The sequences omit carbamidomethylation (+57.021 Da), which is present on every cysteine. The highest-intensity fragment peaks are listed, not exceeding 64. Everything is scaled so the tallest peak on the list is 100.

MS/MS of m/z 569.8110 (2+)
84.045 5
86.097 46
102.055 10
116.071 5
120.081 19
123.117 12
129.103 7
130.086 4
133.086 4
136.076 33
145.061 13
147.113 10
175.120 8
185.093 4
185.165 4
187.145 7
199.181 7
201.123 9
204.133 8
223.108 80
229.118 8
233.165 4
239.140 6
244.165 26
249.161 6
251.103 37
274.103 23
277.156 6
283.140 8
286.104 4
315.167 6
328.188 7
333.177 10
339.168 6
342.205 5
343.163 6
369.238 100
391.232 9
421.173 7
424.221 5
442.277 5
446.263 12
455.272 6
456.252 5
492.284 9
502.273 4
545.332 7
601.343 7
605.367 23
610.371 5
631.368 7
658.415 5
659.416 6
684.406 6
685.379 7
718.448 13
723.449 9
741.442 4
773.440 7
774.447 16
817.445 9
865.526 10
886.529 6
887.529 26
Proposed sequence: SGEFILTFPK (99%)
PTMs: none | Calculated monoisotopic mass: 1137.6070 Da | Intensity explained: 29% | Observed mass: 1137.607 Da | Order not shown by the fragments: S1-G2
Peak labels:
imm E-H2O 84.05
imm L/I 86.10
imm E 102.06
imm F 120.08
y1-H2O 129.10
y1-NH3 130.09
b2 145.06
y1 147.11
y2 244.17
b3 274.10
y3 391.23
b4 421.17
y4 492.28
y5 605.37
y6 718.45
y7 865.53

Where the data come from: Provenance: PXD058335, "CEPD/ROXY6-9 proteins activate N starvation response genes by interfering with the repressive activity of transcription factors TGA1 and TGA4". Biological source: Arabidopsis thaliana. The sample: strain: Col-0; material: root; treatment: biotin 150 µM, 1 h; extract: streptavidin pull-down of biotinylated proteins. Protein cleavage by trypsin. Measurements were performed with Q Exactive HF as the instrument. Charge deconvolution was applied to those fragments whose charge was readable.